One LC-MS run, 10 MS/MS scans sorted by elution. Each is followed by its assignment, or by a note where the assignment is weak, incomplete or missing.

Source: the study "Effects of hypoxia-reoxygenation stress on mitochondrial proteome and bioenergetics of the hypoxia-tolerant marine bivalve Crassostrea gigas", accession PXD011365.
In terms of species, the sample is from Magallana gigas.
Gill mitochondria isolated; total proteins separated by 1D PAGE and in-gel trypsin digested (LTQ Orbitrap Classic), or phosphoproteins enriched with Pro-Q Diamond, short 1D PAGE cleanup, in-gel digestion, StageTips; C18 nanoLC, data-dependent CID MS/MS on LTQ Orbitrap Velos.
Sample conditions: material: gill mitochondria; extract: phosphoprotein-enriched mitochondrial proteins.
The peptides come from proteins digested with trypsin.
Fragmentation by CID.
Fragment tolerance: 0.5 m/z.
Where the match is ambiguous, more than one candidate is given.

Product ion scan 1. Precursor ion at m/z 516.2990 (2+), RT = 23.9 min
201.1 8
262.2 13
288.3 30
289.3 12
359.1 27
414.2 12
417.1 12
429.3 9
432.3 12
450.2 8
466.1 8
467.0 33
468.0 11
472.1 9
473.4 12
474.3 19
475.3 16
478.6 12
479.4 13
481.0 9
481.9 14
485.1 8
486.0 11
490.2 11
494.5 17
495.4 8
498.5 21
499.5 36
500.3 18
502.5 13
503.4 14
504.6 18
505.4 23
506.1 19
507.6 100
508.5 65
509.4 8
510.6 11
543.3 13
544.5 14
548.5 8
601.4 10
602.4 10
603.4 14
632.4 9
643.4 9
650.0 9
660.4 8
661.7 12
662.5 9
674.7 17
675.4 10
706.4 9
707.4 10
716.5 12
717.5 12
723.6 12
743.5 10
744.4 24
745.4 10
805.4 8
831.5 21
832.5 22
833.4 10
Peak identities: no assignments
Proposed peptide: no confident match
Neutral mass: 1030.583 Da

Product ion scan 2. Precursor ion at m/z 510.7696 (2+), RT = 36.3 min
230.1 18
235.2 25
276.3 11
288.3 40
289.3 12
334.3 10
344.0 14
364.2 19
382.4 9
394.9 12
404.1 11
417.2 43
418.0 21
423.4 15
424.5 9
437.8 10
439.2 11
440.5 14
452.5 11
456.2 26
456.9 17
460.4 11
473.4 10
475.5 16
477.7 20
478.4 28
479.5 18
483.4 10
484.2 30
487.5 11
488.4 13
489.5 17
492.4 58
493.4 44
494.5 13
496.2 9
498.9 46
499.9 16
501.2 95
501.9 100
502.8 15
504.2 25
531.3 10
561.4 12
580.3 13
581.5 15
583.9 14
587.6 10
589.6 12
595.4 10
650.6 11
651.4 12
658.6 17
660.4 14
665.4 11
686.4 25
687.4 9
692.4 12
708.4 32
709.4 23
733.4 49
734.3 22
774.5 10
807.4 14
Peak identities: no assignments
Proposed peptide: not identified
Neutral mass: 1019.525 Da

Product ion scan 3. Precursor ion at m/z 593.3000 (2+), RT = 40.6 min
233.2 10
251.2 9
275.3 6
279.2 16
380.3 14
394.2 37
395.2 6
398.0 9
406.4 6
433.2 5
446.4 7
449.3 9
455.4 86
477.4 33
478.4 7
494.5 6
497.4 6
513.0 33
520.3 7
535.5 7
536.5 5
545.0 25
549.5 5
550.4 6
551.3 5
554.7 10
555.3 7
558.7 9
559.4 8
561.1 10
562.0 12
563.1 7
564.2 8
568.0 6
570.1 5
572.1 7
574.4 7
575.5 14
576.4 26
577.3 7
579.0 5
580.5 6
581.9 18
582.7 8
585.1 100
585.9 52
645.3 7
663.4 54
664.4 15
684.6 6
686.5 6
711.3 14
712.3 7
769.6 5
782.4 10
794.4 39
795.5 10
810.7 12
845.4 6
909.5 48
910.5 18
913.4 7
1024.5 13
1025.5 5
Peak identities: no assignments
Proposed peptide: not identified
Neutral mass: 1184.585 Da

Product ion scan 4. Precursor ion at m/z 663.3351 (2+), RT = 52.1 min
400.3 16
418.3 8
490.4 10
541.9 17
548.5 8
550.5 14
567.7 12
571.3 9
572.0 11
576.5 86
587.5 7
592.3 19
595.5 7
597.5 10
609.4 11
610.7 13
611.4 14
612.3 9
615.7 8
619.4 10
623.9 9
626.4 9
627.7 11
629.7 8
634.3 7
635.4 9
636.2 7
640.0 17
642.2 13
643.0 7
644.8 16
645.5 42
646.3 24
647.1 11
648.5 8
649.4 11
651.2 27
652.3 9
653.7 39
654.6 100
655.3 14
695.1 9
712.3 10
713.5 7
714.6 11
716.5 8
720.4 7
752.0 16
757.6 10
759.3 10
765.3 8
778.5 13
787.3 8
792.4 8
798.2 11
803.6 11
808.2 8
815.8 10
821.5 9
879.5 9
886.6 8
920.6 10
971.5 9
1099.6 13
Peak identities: no assignments
Proposed peptide: unknown
Neutral mass: 1324.656 Da

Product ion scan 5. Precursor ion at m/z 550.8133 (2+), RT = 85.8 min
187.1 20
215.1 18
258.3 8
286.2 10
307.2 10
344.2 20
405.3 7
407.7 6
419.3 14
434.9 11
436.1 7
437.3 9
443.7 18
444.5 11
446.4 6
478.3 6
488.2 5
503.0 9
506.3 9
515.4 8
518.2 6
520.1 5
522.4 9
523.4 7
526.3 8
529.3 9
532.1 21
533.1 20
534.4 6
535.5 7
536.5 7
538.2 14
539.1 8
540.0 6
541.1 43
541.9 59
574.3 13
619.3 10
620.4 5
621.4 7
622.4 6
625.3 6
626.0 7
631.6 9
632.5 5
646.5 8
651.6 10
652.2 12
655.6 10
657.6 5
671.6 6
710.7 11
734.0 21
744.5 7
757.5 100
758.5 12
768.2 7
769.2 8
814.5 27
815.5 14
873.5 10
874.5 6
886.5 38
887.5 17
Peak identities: {"446.4": "y4", "757.5": "y7", "886.5": "y8", "215.1": "b2", "344.2": "b3", "529.3": "y5-H2O", "187.1": "a2", "541.9": "precursor-H2O^2", "758.5": "y7 iso1", "887.5": "y8 iso1"}
Proposed peptide: DVEPLTLSVK
Confidence: 0.40
Could also be: other - 0.60
Neutral mass: 1099.612 Da

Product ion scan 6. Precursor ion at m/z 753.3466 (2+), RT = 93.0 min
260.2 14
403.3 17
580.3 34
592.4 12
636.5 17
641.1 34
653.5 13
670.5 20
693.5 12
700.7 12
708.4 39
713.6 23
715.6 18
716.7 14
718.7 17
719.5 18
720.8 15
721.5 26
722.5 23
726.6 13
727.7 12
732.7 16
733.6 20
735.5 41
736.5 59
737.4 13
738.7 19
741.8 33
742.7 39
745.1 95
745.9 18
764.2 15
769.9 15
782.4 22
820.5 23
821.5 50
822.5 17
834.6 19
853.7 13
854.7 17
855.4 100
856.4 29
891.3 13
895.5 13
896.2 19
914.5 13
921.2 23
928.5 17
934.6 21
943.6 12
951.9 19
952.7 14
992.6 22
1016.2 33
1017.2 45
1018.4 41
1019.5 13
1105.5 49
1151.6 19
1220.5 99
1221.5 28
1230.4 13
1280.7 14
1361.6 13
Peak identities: no assignments
Proposed peptide: none found
Neutral mass: 1504.679 Da

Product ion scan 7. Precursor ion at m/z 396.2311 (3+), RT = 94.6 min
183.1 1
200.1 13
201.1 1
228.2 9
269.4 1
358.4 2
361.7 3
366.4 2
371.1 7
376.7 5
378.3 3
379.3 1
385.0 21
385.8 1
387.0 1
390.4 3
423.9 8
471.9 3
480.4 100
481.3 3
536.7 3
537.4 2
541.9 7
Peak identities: {"366.4": "y6^2", "423.9": "y7^2", "480.4": "y8^2", "536.7": "y9^2", "228.2": "b2", "200.1": "a2", "390.4": "precursor-H2O^3"}
Proposed peptide: NLLDIVDKTR
Confidence: 0.80
Could also be: other - 0.20
Neutral mass: 1185.671 Da

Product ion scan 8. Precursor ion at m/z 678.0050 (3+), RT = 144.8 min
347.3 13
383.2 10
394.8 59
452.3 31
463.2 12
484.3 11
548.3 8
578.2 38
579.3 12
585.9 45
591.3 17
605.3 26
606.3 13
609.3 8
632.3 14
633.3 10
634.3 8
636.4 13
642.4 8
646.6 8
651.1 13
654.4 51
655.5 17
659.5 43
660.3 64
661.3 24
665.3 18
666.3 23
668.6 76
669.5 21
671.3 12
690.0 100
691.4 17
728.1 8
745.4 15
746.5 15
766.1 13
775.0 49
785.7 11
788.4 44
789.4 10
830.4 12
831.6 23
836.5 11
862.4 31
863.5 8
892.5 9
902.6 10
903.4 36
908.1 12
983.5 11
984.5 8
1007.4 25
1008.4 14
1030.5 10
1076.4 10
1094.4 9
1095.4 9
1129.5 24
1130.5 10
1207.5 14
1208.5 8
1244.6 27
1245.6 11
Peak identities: no assignments
Proposed peptide: unknown
Neutral mass: 2030.993 Da

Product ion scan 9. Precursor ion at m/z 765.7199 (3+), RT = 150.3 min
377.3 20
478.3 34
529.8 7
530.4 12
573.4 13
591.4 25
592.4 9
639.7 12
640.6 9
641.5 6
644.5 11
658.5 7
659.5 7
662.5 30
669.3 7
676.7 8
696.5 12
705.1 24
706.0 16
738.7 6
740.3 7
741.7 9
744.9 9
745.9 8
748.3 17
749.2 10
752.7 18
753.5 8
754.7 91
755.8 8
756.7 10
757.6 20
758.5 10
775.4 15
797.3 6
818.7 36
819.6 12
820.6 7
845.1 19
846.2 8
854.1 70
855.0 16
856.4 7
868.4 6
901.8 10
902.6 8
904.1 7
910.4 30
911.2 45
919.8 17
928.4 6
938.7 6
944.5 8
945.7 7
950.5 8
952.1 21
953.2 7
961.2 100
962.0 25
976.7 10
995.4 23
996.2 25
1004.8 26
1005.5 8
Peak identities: no assignments
Proposed peptide: unidentified
Neutral mass: 2294.138 Da

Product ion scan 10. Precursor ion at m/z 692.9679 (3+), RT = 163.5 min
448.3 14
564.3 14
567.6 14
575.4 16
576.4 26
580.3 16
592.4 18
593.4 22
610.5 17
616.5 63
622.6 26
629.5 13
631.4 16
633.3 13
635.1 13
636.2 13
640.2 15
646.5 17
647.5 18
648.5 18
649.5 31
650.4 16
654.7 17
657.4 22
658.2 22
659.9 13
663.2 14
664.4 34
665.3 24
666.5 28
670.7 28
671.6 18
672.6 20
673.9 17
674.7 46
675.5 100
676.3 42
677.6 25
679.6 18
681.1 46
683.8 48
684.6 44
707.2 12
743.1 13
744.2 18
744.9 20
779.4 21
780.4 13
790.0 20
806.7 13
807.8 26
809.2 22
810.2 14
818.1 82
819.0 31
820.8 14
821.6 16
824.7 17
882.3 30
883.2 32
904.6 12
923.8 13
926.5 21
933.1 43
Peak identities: no assignments
Proposed peptide: no reliable match
Neutral mass: 2075.882 Da